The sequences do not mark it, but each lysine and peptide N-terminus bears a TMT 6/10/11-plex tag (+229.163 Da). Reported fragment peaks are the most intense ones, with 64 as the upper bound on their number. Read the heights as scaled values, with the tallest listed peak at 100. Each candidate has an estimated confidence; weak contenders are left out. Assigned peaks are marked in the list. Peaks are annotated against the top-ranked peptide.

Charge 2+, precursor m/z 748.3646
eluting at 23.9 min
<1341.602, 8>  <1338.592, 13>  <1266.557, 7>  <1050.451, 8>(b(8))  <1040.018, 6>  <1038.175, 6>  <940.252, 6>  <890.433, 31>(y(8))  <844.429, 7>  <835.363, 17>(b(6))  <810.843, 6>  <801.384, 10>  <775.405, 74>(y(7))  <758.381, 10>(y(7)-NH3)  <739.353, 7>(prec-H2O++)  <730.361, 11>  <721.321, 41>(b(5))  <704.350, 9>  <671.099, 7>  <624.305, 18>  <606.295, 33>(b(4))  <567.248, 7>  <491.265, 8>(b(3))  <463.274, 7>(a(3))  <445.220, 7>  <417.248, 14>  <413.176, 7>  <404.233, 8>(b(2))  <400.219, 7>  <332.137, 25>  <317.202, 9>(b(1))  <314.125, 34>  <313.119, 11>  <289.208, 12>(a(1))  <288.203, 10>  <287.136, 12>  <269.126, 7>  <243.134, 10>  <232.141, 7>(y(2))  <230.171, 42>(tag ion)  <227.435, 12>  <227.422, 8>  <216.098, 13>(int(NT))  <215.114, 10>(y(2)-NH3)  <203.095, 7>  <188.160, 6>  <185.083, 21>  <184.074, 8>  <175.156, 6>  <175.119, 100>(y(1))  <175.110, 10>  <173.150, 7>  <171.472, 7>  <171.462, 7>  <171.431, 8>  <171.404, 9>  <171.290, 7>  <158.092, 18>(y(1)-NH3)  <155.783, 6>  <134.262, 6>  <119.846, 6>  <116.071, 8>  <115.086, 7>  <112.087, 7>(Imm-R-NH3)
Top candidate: SSSDN(deam)NTNTLGR
Reliability: 0.99
Also possible: nothing close
PTMs: deamidation on N5 | Formula: C55[13C]4H99N18[15N]O26 | Share of listed intensity explained: 52% | Bond coverage: 9 of 11 | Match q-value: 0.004 | From protein: E3 ubiquitin-protein ligase HECTD1 (HECTD1, Q9ULT8) | Organism: Homo sapiens

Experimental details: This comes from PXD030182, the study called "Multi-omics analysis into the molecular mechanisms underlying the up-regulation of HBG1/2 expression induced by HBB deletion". Taxonomy: Homo sapiens. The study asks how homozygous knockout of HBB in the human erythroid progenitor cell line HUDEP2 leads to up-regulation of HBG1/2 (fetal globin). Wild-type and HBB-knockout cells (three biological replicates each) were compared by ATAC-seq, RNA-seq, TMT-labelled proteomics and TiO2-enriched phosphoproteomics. Sample conditions: strain: HUDEP2; material: cells; mixed conditions: wild type and HBB knockout. The proteins had been digested by trypsin. For these measurements the instrument was LTQ Orbitrap and fragmentation was done by HCD.